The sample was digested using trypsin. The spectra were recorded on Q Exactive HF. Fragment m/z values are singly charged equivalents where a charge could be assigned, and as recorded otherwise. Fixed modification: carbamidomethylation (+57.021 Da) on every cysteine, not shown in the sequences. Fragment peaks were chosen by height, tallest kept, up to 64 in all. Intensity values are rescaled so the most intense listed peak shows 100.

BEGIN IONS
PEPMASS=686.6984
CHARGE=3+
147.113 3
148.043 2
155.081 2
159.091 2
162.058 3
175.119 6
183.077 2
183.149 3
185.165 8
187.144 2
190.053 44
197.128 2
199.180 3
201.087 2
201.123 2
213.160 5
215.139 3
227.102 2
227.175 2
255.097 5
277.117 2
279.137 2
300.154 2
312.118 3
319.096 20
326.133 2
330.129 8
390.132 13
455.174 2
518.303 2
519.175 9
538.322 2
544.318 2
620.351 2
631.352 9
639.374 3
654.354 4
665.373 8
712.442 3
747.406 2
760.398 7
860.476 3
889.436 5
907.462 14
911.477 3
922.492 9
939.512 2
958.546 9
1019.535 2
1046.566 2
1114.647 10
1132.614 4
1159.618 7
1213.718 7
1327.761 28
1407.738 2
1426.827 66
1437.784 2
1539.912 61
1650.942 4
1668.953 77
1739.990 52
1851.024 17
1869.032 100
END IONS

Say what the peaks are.
175.119 is y1 +R | 620.351 is y5 | 958.546 is y8 +PQL | 1114.647 is y9 +R | 1213.718 is y10 +V | 1327.761 is y11 +N | 1426.827 is y12 +V | 1539.912 is y13 +I | 1668.953 is y14 +E | 1739.990 is y15 +A | 1869.032 is y16 +E | 190.053 is b1 +(ac)-M(ox) | 319.096 is b2 +E | 390.132 is b3 +A | 519.175 is b4 +E | 1650.942 is y14-H2O | 1851.024 is y16-H2O | 255.097 is b2-CH4SO | 326.133 is b3-CH4SO | 455.174 is b4-CH4SO | 162.058 is a1 | 183.077 is internal-EA-H2O | 185.165 is internal-IV-CO | 201.087 is internal-EA | 213.160 is internal-IV | 312.118 is internal-EAE-H2O | 330.129 is internal-EAE

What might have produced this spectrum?
(ac)-M(ox)EAEIVNVRPQLGFIQR, 0.99

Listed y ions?
y1, y5, y8, y9, y10, y11, y12, y13, y14, y15 and y16.

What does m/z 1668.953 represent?
At m/z 1668.953: y14, corresponding to the last 14 residues (EIVNVRPQLGFIQR), charge 1+.